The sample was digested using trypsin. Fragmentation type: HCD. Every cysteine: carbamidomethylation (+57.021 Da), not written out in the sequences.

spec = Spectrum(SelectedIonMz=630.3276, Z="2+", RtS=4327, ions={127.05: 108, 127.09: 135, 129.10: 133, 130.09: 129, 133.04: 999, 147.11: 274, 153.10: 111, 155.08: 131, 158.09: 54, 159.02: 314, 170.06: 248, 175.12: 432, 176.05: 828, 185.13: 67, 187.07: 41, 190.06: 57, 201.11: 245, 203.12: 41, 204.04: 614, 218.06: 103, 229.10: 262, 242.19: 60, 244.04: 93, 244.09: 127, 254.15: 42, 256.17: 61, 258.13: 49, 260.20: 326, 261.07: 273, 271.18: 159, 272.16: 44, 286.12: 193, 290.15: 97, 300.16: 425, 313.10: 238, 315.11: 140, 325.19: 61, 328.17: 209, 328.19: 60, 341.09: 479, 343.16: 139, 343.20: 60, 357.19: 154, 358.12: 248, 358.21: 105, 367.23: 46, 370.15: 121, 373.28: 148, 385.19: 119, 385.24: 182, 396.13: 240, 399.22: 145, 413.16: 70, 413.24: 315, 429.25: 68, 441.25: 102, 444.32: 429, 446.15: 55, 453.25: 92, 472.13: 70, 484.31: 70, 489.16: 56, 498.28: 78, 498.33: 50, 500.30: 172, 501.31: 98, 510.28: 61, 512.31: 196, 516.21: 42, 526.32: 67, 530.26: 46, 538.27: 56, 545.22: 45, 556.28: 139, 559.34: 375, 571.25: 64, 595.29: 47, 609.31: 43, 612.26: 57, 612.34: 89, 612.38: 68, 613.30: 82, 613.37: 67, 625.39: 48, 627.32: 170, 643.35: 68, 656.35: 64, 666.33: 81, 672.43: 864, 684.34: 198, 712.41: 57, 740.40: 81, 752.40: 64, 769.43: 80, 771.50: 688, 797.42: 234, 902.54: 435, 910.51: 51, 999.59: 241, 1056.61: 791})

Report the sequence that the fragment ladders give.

With m/z 630.3276 and charge 2+, the precursor has a neutral mass of 1258.641 Da.

The y-ion series, read from the C-terminus, with a start of 19.018 (water plus a proton):
y1 147.11: +128.09 = K
y2 260.20: +113.09 = L/I
y3 373.28: +113.08 = L/I
y4 444.32: +71.04 = A
y5 559.34: +115.02 = D
y6 672.43: +113.09 = L/I
y7 771.50: +99.07 = V
y8 902.54: +131.04 = M
y9 999.59: +97.05 = P
y10 1056.61: +57.02 = G
Remainder from the last y ion to MH+: 203.04 = C(+57.02) with the terminal +43.01

b ladder (N-terminus first), start = proton (1.007):
b1 204.04: +203.03 = C(+57.02) with the terminal +43.01
b2 261.07: +57.03 = G
b3 358.12: +97.05 = P
b4 489.16: +131.04 = M

For the matched peptide, [+43.0058]-CGPMVLDALIK, the calculated mass is 1258.641 Da. The ladders do not distinguish L from I.

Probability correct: 0.99
Peak annotations:
  133.04 imm(C(cam))
  672.43 y6
  176.05 a1
  1056.61 y10
  771.50 y7
  204.04 b1
  902.54 y8
  444.32 y4
  300.16 internal LDA
  559.34 y5
  260.20 y2
  413.24 internal LDAL
  147.11 y1
  261.07 b2
  358.12 b3
  999.59 y9
  328.17 internal PMV
  286.12 internal GPM
  500.30 y9(2+)
  627.32 internal PMVLDA
  373.28 y3
  399.22 internal VLDA
  556.28 internal PMVLD
  129.10 y1-18
  130.09 y1-17
  385.19 internal GPMV
  441.25 internal PMVL
  242.19 y2-18
  328.19 internal VLD
  489.16 b4